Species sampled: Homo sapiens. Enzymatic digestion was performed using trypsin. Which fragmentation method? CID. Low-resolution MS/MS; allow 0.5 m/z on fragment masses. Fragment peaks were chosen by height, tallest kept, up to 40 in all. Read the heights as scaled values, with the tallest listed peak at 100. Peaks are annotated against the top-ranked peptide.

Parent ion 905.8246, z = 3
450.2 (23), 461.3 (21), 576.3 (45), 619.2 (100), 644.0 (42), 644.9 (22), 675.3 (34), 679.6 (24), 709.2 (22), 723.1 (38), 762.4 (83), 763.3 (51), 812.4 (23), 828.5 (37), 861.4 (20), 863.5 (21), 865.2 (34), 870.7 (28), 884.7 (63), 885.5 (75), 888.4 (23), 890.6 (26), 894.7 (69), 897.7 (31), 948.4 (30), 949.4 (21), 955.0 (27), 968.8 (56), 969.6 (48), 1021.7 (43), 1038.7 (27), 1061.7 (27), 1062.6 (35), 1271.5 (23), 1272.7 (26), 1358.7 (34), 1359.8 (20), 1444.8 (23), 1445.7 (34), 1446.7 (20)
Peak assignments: 461.3 is y4, 576.3 is y5, 644.0 is b9^2, 675.3 is y6, 679.6 is b10^2 or y13^2, 723.1 is b11^2, 762.4 is y7, 763.3 is y7 iso1, 861.4 is y8, 884.7 is b14^2, 948.4 is y9, 949.4 is y9 iso1, 968.8 is b16-H2O^2, 1061.7 is b18-H2O^2 or y10, 1271.5 is b22^2 or y12, 1358.7 is y13, 1359.8 is y13 iso1, 1444.8 is b11
Peptide: [+229.1629]-LNVTS[+27.9949]TWNLASPLLSVSVDGTQR 0.15; or [+229.1629]-LNVTST[+27.9949]WNLASPLLSVSVDGTQR 0.10; or [+229.1629]-LNVT[+27.9949]STWNLASPLLSVSVDGTQR 0.10
The doubt is over which residue is modified.
Precursor neutral mass: 2714.452 Da